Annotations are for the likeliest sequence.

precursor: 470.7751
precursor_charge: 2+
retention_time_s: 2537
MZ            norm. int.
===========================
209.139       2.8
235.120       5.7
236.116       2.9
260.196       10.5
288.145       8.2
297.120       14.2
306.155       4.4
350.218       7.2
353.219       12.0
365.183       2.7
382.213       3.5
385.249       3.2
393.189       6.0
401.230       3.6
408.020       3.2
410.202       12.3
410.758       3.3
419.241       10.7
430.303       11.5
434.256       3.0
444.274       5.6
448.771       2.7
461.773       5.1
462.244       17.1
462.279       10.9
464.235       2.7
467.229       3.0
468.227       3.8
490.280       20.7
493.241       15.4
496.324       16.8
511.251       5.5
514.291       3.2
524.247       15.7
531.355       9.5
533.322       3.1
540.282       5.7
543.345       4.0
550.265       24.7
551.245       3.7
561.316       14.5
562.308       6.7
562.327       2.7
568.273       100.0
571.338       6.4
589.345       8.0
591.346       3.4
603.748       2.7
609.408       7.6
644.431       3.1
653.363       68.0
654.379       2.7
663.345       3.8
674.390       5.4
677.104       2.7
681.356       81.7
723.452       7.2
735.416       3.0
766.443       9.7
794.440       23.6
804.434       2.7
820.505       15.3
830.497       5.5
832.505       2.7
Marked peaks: {"y(2) +LK": 260.196, "y(4) +GL": 430.303, "y(5) +T": 531.355, "y(6) +L": 644.431, "b(3) +QGE(-18.01)": 297.120, "b(4) +L": 410.202, "b(5) +T": 511.251, "b(6) +G": 568.273, "b(7) +L": 681.356, "b(8) +L": 794.440, "b(5)-H2O": 493.241, "b(6)-H2O": 550.265, "b(6)-NH3": 551.245, "b(7)-H2O": 663.345, "a(7)": 653.363, "a(8)": 766.443, "precursor-H2O²⁺": 461.773}
Likeliest peptide: QGE(-18.01)LTGLLK, low

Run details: The origin of the sample is Adineta vaga. The sample: material: whole animal soluble protein extract. The protein sample was treated with trypsin for digestion. Instrument: timsTOF Pro.